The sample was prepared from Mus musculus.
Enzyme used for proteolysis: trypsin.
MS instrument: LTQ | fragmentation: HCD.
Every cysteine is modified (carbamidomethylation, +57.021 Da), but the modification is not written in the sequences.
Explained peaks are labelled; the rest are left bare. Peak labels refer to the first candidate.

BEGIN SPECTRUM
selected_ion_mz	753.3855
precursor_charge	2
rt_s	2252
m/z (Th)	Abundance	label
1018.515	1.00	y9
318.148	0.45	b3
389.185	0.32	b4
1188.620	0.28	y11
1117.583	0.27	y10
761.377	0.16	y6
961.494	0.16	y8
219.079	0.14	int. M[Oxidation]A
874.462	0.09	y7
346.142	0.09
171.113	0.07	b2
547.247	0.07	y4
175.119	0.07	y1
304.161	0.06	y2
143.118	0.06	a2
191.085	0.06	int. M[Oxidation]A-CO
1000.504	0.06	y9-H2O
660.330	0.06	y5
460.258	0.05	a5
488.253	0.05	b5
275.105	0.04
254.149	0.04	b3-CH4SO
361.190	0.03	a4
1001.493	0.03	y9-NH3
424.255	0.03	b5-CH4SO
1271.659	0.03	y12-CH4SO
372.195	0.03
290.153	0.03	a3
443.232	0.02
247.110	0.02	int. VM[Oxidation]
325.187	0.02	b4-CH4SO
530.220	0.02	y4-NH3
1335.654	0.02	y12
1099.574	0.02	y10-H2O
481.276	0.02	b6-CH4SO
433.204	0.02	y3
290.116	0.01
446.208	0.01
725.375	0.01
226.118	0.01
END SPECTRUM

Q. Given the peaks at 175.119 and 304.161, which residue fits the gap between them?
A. Between the peaks lies a gap of 129.042, matching glutamate (E), for which the residue mass is 129.043.

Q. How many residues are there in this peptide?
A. Its length is 14 residues.

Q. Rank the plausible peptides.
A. AVM[Oxidation]AVGSLTINEER [near certain]

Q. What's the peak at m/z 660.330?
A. m/z 660.330 corresponds to y5, i.e. the last 5 residues (INEER), charge 1+.